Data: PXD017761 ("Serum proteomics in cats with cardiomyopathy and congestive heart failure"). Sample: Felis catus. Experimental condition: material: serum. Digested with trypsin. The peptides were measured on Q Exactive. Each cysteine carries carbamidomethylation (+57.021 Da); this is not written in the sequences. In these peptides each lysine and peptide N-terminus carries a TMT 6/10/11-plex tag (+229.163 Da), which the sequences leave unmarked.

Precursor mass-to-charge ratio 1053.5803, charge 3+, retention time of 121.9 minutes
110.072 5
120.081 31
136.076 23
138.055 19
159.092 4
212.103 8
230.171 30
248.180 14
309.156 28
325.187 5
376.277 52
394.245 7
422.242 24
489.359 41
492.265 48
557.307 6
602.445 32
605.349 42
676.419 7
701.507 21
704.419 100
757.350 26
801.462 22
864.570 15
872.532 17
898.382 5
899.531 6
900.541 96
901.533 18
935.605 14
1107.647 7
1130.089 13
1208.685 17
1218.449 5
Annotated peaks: 120.081 is imm. F; 136.076 is imm. Y; 212.103 is int(PN); 230.171 is whole tag; 309.156 is int(PPN); 325.187 is int(PNL); 376.277 is y1; 422.242 is int(PPNL); 489.359 is y2; 492.265 is b2; 602.445 is y3; 605.349 is b3; 676.419 is a4; 701.507 is y4; 704.419 is b4; 801.462 is b5; 864.570 is y5; 900.541 is b6; 935.605 is y6; 1107.647 is y8; 1130.089 is y18^2; 1208.685 is b9
Putative IDs:
  FDLVPVPPNLYGDFFTGDAYVILK: 99%
Chemical formula: C148[13C]8H230N28[15N]2O39
Calculated monoisotopic mass: 3157.7146 Da
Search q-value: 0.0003